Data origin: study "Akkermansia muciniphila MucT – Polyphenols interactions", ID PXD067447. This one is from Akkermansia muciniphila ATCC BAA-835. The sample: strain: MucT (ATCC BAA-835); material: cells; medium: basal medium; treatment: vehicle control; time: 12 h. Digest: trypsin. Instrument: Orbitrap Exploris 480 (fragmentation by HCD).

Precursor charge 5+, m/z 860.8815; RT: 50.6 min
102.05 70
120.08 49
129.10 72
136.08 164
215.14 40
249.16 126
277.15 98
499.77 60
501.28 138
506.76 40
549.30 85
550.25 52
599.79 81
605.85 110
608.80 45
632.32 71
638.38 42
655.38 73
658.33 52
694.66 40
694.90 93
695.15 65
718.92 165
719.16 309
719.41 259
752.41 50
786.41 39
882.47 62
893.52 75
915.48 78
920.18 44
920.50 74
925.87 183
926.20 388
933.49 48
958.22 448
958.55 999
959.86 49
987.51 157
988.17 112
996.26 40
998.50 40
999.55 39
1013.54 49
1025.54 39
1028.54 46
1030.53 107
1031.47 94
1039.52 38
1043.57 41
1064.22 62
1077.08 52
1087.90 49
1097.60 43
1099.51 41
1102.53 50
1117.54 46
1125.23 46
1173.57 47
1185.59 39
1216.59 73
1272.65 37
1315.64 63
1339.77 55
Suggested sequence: ADPASEKPAYSVVIPPPNVTGVLHLGHVLNNTIQDILVRR
Estimated probability: 60%
Peaks accounted for:
102.05 70 Imm-E
120.08 49 ?
129.10 72 ?
136.08 164 Imm-Y
215.14 40 ?
249.16 126 ?
277.15 98 ?
499.77 60 ?
501.28 138 ?
506.76 40 ?
549.30 85 ?
550.25 52 ?
599.79 81 b_12-H2O^2+
605.85 110 y_10-NH3^2+
608.80 45 b_12^2+
632.32 71 ?
638.38 42 ?
655.38 73 ?
658.33 52 b_13^2+
694.66 40 ?
694.90 93 ?
695.15 65 ?
718.92 165 y_12-H2O^2+
719.16 309 ?
719.41 259 y_12-NH3^2+
752.41 50 ?
786.41 39 ?
882.47 62 ?
893.52 75 y_24^3+
915.48 78 ?
920.18 44 ?
920.50 74 ?
925.87 183 y_25^3+
926.20 388 y_25^3+ M+1
933.49 48 ?
958.22 448 y_26^3+
958.55 999 y_26^3+ M+1
959.86 49 ?
987.51 157 ?
988.17 112 ?
996.26 40 ?
998.50 40 ?
999.55 39 ?
1013.54 49 ?
1025.54 39 ?
1028.54 46 ?
1030.53 107 ?
1031.47 94 ?
1039.52 38 ?
1043.57 41 ?
1064.22 62 ?
1077.08 52 ?
1087.90 49 ?
1097.60 43 ?
1099.51 41 b_11-H2O
1102.53 50 ?
1117.54 46 ?
1125.23 46 ?
1173.57 47 ?
1185.59 39 ?
1216.59 73 b_12
1272.65 37 ?
1315.64 63 ?
1339.77 55 y_24^2+